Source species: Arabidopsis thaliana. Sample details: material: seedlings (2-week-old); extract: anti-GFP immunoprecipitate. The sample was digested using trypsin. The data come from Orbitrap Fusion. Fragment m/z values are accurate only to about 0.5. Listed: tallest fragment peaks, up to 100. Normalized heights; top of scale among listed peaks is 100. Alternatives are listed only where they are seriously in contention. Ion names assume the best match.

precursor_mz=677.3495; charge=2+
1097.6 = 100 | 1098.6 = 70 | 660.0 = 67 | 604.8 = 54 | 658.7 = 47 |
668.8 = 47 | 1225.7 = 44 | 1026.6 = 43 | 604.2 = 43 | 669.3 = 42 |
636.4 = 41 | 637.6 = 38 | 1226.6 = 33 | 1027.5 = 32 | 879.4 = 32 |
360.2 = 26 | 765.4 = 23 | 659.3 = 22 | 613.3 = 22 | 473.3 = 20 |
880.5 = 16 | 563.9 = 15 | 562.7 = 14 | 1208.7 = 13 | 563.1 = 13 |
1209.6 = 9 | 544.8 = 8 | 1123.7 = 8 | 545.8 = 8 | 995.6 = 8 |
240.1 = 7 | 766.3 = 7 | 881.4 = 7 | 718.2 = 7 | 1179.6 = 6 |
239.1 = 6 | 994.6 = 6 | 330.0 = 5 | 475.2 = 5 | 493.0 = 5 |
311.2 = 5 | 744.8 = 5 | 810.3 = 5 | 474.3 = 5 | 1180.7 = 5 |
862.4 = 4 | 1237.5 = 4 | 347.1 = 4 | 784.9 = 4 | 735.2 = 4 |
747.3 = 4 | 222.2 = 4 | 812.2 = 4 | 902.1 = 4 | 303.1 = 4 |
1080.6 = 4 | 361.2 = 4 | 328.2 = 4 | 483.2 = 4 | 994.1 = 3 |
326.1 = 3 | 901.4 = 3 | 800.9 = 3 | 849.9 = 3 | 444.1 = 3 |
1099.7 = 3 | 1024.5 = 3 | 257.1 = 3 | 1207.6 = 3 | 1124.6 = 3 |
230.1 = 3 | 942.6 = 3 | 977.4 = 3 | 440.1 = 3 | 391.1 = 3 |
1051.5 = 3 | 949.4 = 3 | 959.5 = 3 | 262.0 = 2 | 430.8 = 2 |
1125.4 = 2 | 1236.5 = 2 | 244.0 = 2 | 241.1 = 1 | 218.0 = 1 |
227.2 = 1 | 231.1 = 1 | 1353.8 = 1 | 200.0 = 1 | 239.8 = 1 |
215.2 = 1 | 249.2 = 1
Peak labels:
239.1 → b2-H2O
240.1 → b2-NH3
257.1 → b2
303.1 → y2
311.2 → b3-NH3
328.2 → b3
360.2 → y3
361.2 → y3 M+1
473.3 → y4
474.3 → y4 M+1
475.2 → b4
613.3 → y10++
636.4 → y5
669.3 → precursor-NH3++
747.3 → y6-H2O
765.4 → y6
766.3 → y6 M+1
862.4 → y7-NH3
879.4 → y7
880.5 → y7 M+1
977.4 → b8-NH3
994.6 → b8
1026.6 → y8
1027.5 → y8 M+1
1051.5 → b9
1097.6 → y9
1098.6 → y9 M+1
1179.6 → b10
1180.7 → b10 M+1
1207.6 → y10-H2O
1208.7 → y10-NH3
1209.6 → y10-NH3 M+1
1225.7 → y10
1226.6 → y10 M+1
Peptide call: KQAFNEYLGQR
Match confidence: 99%
Monoisotopic mass: 1352.6837 Da
Backbone bonds with an ion: 10 of 10
Precursor neutral mass: 1352.684 Da
Order not shown by the fragments: none